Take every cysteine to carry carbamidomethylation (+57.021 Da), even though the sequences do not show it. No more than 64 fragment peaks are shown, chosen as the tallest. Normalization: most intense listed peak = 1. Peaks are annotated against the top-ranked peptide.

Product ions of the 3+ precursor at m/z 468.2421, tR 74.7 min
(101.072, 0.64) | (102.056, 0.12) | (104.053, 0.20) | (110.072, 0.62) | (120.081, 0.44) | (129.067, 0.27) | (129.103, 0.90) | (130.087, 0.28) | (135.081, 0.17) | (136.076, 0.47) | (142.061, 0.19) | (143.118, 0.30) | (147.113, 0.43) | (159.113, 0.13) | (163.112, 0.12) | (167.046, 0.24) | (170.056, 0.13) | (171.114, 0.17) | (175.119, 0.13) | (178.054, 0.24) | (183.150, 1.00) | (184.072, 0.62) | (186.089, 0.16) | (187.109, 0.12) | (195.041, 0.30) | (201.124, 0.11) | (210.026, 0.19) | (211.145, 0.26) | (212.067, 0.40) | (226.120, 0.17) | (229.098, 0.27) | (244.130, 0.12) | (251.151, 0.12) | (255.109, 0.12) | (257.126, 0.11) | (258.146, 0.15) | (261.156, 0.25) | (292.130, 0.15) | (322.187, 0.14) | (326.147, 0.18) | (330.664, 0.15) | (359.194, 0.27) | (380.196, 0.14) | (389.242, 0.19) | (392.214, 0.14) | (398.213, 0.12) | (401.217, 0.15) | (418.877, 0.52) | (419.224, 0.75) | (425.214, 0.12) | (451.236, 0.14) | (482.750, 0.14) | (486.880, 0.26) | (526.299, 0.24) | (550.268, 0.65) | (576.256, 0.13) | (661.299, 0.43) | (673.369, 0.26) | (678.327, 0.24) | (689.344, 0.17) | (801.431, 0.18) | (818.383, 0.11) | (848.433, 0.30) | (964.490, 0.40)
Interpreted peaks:
mz,ion
147.113,y1
389.242,y3
526.299,y4
673.369,y5
801.431,y6
401.217,y6^2+
964.490,y7
482.750,y7^2+
326.147,b3
129.103,y1-18
130.087,y1-17
258.146,y2-18
392.214,y6-18^2+
212.067,b2-17
380.196,internal HIE
576.256,internal YQFH
101.072,Q immonium
102.056,E immonium
110.072,H immonium
120.081,F immonium
136.076,Y immonium
Putative peptide: NNPIYQFHIEK
Posterior probability: 99%
Modified residues: none
Elemental formula: C65H95N17O18
Calculated mass: 1401.7041 Da
Precursor mass error: +0.3 ppm
Explained intensity: 38%
Protein match: Calpain-7 (CAPN7, Q9Y6W3)
Location: 713-723
Organism: Homo sapiens
Precursor neutral mass: 1401.704 Da
Order not fixed by the main ion series: N1-P3, I9-E10

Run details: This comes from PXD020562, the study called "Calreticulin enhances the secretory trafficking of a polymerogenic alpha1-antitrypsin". The sample was sourced from Homo sapiens. Recorded for this sample: strain: Huh7.5; material: hepatoma cells; treatment: transfected with eYFP-ATZ; extract: GFP-Trap pull-down of eYFP-ATZ. Peptides were produced with trypsin as the protease. Fragmentation type: HCD.